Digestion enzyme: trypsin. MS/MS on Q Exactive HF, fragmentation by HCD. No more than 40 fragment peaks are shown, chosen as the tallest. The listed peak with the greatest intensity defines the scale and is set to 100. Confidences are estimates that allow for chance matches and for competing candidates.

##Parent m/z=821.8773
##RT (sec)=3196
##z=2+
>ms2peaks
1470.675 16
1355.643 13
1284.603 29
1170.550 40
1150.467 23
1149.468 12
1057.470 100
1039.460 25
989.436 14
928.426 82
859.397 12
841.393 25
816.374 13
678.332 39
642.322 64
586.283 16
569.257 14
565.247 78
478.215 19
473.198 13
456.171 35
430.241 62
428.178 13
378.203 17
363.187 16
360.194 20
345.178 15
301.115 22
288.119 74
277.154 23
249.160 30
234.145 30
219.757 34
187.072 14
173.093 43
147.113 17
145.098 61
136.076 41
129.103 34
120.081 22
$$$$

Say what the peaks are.
- 147.113: y1
- 234.145: y2
- 363.187: y3
- 478.215: y4
- 565.247: y5
- 678.332: y6
- 841.393: y7
- 928.426: y8
- 1057.470: y9
- 1170.550: y10
- 1284.603: y11
- 1355.643: y12
- 173.093: b2
- 288.119: b3
- 473.198: b5
- 586.283: b6
- 129.103: y1-H2O
- 345.178: y3-H2O
- 1039.460: y9-H2O
- 456.171: b5-NH3
- 569.257: b6-NH3
- 145.098: a2
- 187.072: internal AD
- 301.115: internal DAN
- 136.076: immonium Y

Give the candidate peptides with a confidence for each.
TADANLESYISDESK (99%)
Another precursor seems to contribute: LYTLC[+57.0215]MTDPDAPSR [z=2] - b2 277.154, b3 378.203, y4 430.241, y6 642.322, y9 989.436, y10 1149.468